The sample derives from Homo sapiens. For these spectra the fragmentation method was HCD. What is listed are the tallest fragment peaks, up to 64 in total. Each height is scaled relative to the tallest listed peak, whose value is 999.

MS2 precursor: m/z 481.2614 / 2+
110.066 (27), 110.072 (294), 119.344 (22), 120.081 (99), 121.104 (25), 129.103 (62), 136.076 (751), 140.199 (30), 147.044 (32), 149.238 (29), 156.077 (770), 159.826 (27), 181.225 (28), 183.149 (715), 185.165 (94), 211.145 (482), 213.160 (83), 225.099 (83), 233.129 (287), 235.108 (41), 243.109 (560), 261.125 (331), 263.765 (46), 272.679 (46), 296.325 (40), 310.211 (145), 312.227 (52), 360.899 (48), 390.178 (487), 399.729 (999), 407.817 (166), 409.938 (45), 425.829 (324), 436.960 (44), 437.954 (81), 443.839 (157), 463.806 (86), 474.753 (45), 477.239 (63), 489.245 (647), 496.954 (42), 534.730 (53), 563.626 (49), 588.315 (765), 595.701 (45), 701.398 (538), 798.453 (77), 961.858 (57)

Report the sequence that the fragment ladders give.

The 2+ precursor at m/z 481.2614 corresponds to a neutral mass of 960.508 Da.

In the y series, reading runs from the C-terminus and begins at water plus a proton (19.018):
y1 156.077: +137.059 = H
y2 243.109: +87.032 = S
y3 390.178: +147.069 = F
y4 489.245: +99.067 = V
y5 588.315: +99.070 = V
y6 701.398: +113.083 = L/I
y7 798.453: +97.055 = P
The gap from the last y ion to the whole peptide (MH+) is 163.06, which corresponds to Y

YPLVVFSH is the matched peptide, and its calculated mass is 960.507 Da. The ladders do not distinguish L from I.

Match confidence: 99%
Explained peaks: y7++ (399.729); y1 (156.077); y5 (588.315); imm. Y (136.076); int(PL-CO) (183.149); y4 (489.245); y2 (243.109); y6 (701.398); y3 (390.178); int(PL) (211.145); b2 (261.125); imm. H (110.072); a2 (233.129); int(PLV) (310.211); imm. F (120.081); int(LV-CO) (185.165); y2-H2O (225.099); int(LV) (213.160); y7 (798.453); int(LVV) (312.227); int(FS) (235.108)